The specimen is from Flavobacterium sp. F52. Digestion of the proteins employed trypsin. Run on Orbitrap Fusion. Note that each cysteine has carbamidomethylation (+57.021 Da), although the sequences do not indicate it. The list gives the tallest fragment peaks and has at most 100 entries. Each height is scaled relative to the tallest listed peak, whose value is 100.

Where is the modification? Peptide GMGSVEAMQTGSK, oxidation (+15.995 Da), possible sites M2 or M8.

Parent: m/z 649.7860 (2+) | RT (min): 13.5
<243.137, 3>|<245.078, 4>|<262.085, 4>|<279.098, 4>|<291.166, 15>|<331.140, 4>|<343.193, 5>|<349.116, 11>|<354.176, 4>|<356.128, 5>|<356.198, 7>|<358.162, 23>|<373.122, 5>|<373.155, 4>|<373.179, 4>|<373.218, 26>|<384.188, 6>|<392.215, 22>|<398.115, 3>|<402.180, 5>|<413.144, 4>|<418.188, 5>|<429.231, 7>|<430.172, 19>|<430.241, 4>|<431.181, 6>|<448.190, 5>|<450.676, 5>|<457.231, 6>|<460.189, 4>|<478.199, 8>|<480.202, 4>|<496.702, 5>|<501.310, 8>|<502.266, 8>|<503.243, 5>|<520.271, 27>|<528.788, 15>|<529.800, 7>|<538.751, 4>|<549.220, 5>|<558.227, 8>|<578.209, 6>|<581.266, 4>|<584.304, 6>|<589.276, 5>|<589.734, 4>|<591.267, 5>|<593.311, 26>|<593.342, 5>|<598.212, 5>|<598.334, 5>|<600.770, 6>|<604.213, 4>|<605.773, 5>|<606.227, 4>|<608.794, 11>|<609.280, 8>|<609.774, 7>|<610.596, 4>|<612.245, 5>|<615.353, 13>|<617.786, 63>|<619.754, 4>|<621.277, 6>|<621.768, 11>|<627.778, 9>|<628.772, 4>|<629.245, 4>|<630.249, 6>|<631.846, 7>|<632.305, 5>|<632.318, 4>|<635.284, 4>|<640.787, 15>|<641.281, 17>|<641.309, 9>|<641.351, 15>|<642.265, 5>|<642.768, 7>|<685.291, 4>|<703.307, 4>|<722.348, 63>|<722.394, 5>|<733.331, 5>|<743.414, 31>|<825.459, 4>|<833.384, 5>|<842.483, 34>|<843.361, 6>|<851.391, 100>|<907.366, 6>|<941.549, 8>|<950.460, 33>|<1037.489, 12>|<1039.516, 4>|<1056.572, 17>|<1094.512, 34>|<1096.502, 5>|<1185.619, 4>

Site = M2; peptide = GM[Oxidation]GSVEAMQTGSK. A modification at M2 accounts for y7 at 722.348, y8 at 851.391 and y11 at 1094.512, whereas one at M8 does not.

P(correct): 0.99
Explained peaks:
mz,ion
262.085,b3
291.166,y3
331.140,int(AMQ)
349.116,b4
384.188,b5-CH4SO
392.215,y4
430.172,b5-H2O
448.190,b5
502.266,y5-H2O
503.243,y5-NH3
520.271,y5
538.751,y11-H2O(2+)
589.276,y12-CH4SO(2+)
617.786,parent-CH4SO(2+)
621.277,y12(2+)
630.249,b7-H2O
640.787,parent-H2O(2+)
641.281,parent-NH3(2+)
722.348,y7
833.384,y8-H2O
843.361,b9-CH4SO
851.391,y8
907.366,b9
950.460,y9
1037.489,y10
1094.512,y11